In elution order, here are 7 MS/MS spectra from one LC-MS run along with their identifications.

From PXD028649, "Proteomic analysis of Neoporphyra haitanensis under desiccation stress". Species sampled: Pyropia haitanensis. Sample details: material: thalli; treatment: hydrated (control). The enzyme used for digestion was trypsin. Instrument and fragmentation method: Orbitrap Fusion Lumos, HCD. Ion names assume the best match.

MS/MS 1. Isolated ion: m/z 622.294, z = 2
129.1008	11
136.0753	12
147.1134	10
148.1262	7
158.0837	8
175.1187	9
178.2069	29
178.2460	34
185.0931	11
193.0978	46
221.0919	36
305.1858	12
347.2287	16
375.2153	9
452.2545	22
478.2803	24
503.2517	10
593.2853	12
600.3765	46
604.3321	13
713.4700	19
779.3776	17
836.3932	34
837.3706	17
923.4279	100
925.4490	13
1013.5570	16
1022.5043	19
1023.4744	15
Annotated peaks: y1 +R = 175.12, y4 +GFV = 478.28, y7 +GED = 779.38, y8 +G = 836.39, y9 +S = 923.43, y10 +V = 1022.50, y11 2+ +Y = 593.29, b2 +GY = 221.09, a2 = 193.10, immonium Y = 136.08
Match: GYVSGGEDGFVR at M+1
How sure: 99%

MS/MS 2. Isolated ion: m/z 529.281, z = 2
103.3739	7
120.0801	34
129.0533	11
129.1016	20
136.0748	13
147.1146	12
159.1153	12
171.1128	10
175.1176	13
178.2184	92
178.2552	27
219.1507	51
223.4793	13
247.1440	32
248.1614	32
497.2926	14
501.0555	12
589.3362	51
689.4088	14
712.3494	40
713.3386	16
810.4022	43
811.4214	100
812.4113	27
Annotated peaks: y1 +K = 147.11, y2 +T = 248.16, y6 = 712.35, y7 +V = 811.42, b2 +FV = 247.14, b7 = 810.40, y1-H2O = 129.10, a2 = 219.15, immonium F = 120.08
Match: FVVIVDDTK with a sodium ion in place of a proton (+21.982 Da); the site is not settled
How sure: 90%

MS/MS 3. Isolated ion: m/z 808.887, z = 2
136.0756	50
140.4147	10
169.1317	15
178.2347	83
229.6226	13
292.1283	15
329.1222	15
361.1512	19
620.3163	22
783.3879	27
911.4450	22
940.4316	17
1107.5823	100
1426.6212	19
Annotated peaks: y7 = 783.39, y8 +Q = 911.45, b3 +AGY = 292.13, b4-H2O = 361.15, immonium Y = 136.08
Match: AGYSMPVQYSSEGIK
How sure: 90%

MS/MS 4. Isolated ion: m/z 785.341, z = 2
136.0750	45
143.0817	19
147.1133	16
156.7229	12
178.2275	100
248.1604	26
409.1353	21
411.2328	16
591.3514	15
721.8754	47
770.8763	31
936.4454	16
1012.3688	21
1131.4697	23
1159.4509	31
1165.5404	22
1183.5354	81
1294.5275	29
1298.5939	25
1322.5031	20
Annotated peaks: y1 +K = 147.11, y2 +T = 248.16, y9 = 1183.54, b2 +AA = 143.08, b9 = 1012.37, b10 +F = 1159.45, b11 +Y = 1322.50, y9-H2O = 1165.54, a11 = 1294.53, immonium Y = 136.08
Match: AAEDPEFETFYTK with a sodium ion in place of a proton (+21.982 Da) (unlocalised)
How sure: 90%

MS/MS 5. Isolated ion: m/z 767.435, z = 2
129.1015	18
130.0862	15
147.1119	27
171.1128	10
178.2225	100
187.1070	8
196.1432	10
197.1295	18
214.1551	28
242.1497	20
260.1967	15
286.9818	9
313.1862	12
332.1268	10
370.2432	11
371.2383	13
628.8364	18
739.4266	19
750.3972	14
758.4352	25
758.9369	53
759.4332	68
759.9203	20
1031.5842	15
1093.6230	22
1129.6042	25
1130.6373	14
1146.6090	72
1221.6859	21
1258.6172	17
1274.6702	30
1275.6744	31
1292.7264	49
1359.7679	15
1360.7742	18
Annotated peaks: y1 +K = 147.11, y2 +I = 260.20, y9 = 1093.62, y10 +Q = 1221.69, y11 +A = 1292.73, b2 +QL = 242.15, b3 +A = 313.19, b10 = 1146.61, b11 +Q = 1274.67, y1-H2O = 129.10, y1-NH3 = 130.09, y3-H2O = 370.24, a2 = 214.16, p-H2O 2+ = 758.44, b11 M+1 = 1275.67
Match: QLAQTQIIIDQIK and a sodium ion in place of a proton (+21.982 Da), position not fixed by the fragments
How sure: 90%

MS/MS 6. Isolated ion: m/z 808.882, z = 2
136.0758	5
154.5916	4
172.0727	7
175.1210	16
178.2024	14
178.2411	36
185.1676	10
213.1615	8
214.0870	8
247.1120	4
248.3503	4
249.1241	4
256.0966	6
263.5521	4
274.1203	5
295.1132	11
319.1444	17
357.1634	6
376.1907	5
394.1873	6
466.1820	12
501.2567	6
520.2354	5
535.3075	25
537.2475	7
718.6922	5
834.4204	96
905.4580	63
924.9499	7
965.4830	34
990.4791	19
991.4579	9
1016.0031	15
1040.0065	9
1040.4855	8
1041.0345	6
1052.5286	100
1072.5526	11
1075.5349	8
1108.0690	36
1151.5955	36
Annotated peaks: y1 +R = 175.12, y5 = 535.31, y8 +PSD = 834.42, y9 +A = 905.46, y10 +F = 1052.53, y11 +V = 1151.60
Match: GEFMVFAPSDAAFAR at M+1
How sure: 90%

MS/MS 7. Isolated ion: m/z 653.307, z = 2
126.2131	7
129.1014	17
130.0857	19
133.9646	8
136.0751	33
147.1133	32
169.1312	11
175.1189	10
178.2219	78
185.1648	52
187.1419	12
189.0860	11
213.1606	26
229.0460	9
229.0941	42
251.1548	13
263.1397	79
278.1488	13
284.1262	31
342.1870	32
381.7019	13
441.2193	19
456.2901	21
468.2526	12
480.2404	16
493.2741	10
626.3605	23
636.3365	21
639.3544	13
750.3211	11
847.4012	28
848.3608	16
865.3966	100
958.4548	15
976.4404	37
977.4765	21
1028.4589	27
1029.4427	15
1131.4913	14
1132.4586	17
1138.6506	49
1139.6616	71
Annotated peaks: y1 +K = 147.11, y2 +M = 278.15, y3 +Y = 441.22, y7 = 847.40, y8 +E = 976.44, b8 = 865.40, b9 +Y = 1028.46, y1-H2O = 129.10, y1-NH3 = 130.09, a2 = 189.09, immonium Y = 136.08
Match: DTIEGLVDYMK + a sodium ion in place of a proton (+21.982 Da) (site open)
How sure: 90%